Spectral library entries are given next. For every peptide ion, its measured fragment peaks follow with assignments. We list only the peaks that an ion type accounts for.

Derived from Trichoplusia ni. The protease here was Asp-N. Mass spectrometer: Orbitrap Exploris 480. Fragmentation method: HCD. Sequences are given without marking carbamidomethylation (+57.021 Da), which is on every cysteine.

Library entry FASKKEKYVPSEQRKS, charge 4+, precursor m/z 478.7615
120.08 (100) [imm. F] 136.08 (6) [imm. Y] 159.08 (1) [int(AS)]
191.12 (21) [a2] 216.13 (5) [y2-H2O] 219.11 (7) [b2]
235.14 (4) [int(YV-CO)] 250.65 (1) [y4-H2O++] 251.14 (2) [y4-NH3++]
259.66 (3) [y4++] 263.14 (1) [int(YV)] 344.23 (1) [int(SKK)]
386.24 (1) [int(KKE)] 407.22 (2) [y7-H2O++] 407.71 (3) [y7-NH3++]
410.24 (2) [b7++] 416.22 (39) [y7++] 442.00 (2) [y15++++]
442.25 (3) [y15++++ 13C] 465.75 (3) [y8++] 473.27 (2) [int(SKKE)]
474.26 (2) [precursor-H2O++++] 474.51 (5) [precursor-NH3++++] 474.76 (2) [precursor-NH3++++ 13C]
501.28 (1) [y4-NH3] 518.30 (7) [y4] 536.30 (2) [y13+++]
541.30 (6) [b9++] 565.31 (14) [y14+++] 588.99 (15) [y15+++]
611.33 (2) [y10++] 624.34 (1) [b11-H2O++] 629.34 (2) [y5-H2O]
647.35 (6) [y5] 675.85 (2) [y11++] 716.37 (2) [y6-H2O]
726.39 (3) [int(PSEQRK)] 731.39 (1) [y12-NH3++] 734.38 (14) [y6]
739.90 (4) [y12++] 740.40 (7) [y12++ 13C] 813.42 (2) [y7-H2O]
831.43 (39) [y7] 930.50 (2) [y8] 1093.57 (2) [y9]
Confidence in the match: almost certain, 99%

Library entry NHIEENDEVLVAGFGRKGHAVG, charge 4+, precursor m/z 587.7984
120.08 (8) [imm. F] 143.12 (12) [int(VA-CO)] 171.11 (11) [int(VA)]
185.16 (47) [int(VL-CO)] 213.16 (32) [int(VL)] 217.08 (6) [int(DE-CO)]
235.08 (10) [b2-NH3] 245.08 (14) [int(DE)] 252.11 (24) [b2]
365.19 (21) [b3] 426.68 (7) [b7++] 491.20 (6) [b8++]
493.27 (30) [y10++] 494.24 (27) [b4] 528.79 (83) [y11++]
568.32 (5) [y6] 578.32 (89) [y12++] 623.28 (18) [b5]
634.87 (100) [y13++] 684.40 (31) [y14++] 737.32 (15) [b6]
748.92 (9) [y15++] 781.44 (9) [y8] 835.32 (7) [b7-NH3]
852.35 (31) [b7] 928.52 (7) [y9] 964.36 (15) [b8-NH3]
981.39 (62) [b8] 985.53 (20) [y10] 1056.57 (34) [y11]
1063.44 (8) [b9-NH3] 1080.46 (13) [b9]
Confidence in the match: almost certain, 99%

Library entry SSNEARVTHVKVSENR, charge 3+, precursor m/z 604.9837
147.08 (13) [a2] 158.09 (2) [y1-NH3] 175.07 (9) [b2]
175.12 (9) [y1] 202.08 (2) [int(SN)] 209.14 (3) [int(HV-CO)]
211.12 (2) [int(TH-CO)] 228.17 (7) [int(VK)] 237.13 (3) [int(HV)]
239.11 (1) [int(TH)] 244.09 (2) [int(NE)] 272.14 (5) [y2-NH3]
289.11 (2) [b3] 289.16 (28) [y2] 323.15 (2) [b6++]
358.19 (4) [y6-NH3++] 366.70 (16) [y6++] 414.20 (2) [b8-H2O++]
416.24 (9) [y7++] 418.16 (2) [b4] 418.20 (4) [y3]
423.21 (3) [b8++] 482.73 (21) [b9-H2O++] 484.77 (6) [y8++]
488.21 (2) [y4-NH3] 491.74 (48) [b9++] 505.24 (38) [y4]
535.29 (3) [y9++] 541.27 (16) [b10++] 546.96 (4) [y14+++]
575.97 (5) [y15+++] 576.31 (8) [y15+++ 13C] 584.83 (2) [y10++]
586.29 (2) [y5-H2O] 587.28 (3) [y5-NH3] 596.32 (2) [b11-H2O++]
598.98 (10) [precursor-H2O+++] 599.31 (19) [precursor-NH3+++] 645.29 (4) [b6]
645.85 (10) [b12-H2O++] 654.36 (2) [y11-NH3++] 654.86 (11) [b12++]
662.88 (2) [y11++] 689.37 (1) [b13-H2O++] 689.88 (5) [y12-NH3++]
698.40 (10) [y12++] 714.39 (2) [y6-H2O] 715.37 (6) [y6-NH3]
732.40 (100) [y6] 744.37 (6) [b7] 754.40 (5) [y13-NH3++]
811.42 (6) [y14-NH3++] 814.45 (2) [y7-NH3] 817.42 (6) [a8]
819.94 (20) [y14++] 827.40 (9) [b8-H2O] 831.47 (28) [y7]
845.41 (40) [b8] 854.94 (2) [y15-NH3++] 863.45 (5) [y15++]
954.48 (7) [a9] 964.46 (2) [b9-H2O] 968.53 (4) [y8]
982.47 (43) [b9] 1053.54 (11) [a10] 1069.58 (2) [y9]
1081.54 (16) [b10]
Confidence in the match: almost certain, 99%

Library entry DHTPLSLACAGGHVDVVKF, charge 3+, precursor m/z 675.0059
120.08 (11) [imm. F] 133.04 (11) [imm. C(cam)] 166.09 (8) [y1]
173.13 (3) [int(LS-CO)] 183.15 (11) [int(PL-CO)] 199.11 (3) [int(TP)]
201.12 (3) [int(LS)] 211.14 (7) [int(PL)] 225.10 (13) [a2]
228.17 (7) [int(VK)] 235.08 (5) [b2-H2O] 239.11 (9) [int(HT)]
253.09 (100) [b2] 277.16 (5) [y2-NH3] 280.17 (3) [int(PLS-H2O)]
294.18 (34) [y2] 298.18 (8) [int(PLS)] 314.17 (2) [int(VDV)]
336.13 (24) [b3-H2O] 354.14 (55) [b3] 393.25 (7) [y3]
399.22 (2) [int(TPLS)] 411.26 (2) [int(PLSL)] 482.30 (4) [int(PLSLA)]
492.32 (3) [y4] 564.28 (3) [b5] 607.35 (4) [y5]
633.30 (9) [b6-H2O] 650.30 (4) [b13-H2O++] 651.31 (6) [b6]
659.31 (4) [b13++] 699.84 (3) [b14-H2O++] 706.41 (3) [y6]
708.84 (3) [b14++] 730.37 (3) [y14++] 746.38 (6) [b7-H2O]
757.35 (14) [b15-H2O++] 764.40 (4) [b7] 766.35 (11) [b15++]
806.88 (9) [b16-H2O++] 815.89 (4) [b16++] 816.38 (5) [b16++ 13C]
817.42 (5) [b8-H2O] 835.44 (12) [b8] 843.47 (4) [y7]
900.50 (2) [y8] 957.52 (11) [y9] 1028.55 (8) [y10]
1188.58 (11) [y11] 1259.62 (9) [y12] 1459.74 (6) [y14]
Confidence in the match: almost certain, 99%

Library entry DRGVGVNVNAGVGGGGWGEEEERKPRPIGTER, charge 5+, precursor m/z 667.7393
129.10 (14) [int(GV-CO)] 157.10 (2) [int(GV)] 158.09 (3) [y1-NH3]
175.12 (6) [y1] 186.09 (4) [int(NA)] 186.12 (3) [int(VN-CO)]
214.12 (6) [int(VN)] 243.11 (3) [int(NAG)] 328.16 (2) [int(NVN)]
349.68 (5) [b7++] 399.22 (5) [b8++] 428.22 (3) [b4]
447.73 (2) [b9-NH3++] 456.24 (5) [b9++] 483.24 (4) [b10-NH3++]
485.25 (5) [b5] 491.76 (13) [b10++] 511.76 (2) [b11-NH3++]
520.27 (3) [b11++] 556.32 (2) [a6] 584.32 (12) [b6]
594.98 (3) [y15+++] 605.36 (5) [y10++] 664.34 (4) [precursor-NH3^5]
664.54 (10) [precursor-NH3^5 13C] 664.74 (13) [precursor-NH3^5 13C2] 664.93 (3) [precursor-NH3^5 13C3]
669.88 (2) [y11++] 676.01 (3) [y17+++] 695.01 (6) [y18+++]
698.36 (37) [b7] 714.02 (14) [y19+++] 733.03 (100) [y20+++]
766.05 (13) [y21+++] 766.39 (27) [y21+++ 13C] 769.43 (6) [a8]
785.06 (55) [y22+++] 797.43 (12) [b8] 808.74 (28) [y23+++]
846.75 (25) [y24+++] 879.77 (2) [y25+++] 883.44 (6) [y15-NH3++]
911.47 (6) [b9] 1022.50 (10) [b11-NH3] 1039.53 (13) [b11]
1090.53 (5) [y20-NH3++] 1099.04 (2) [y20++]
Confidence in the match: almost certain, 99%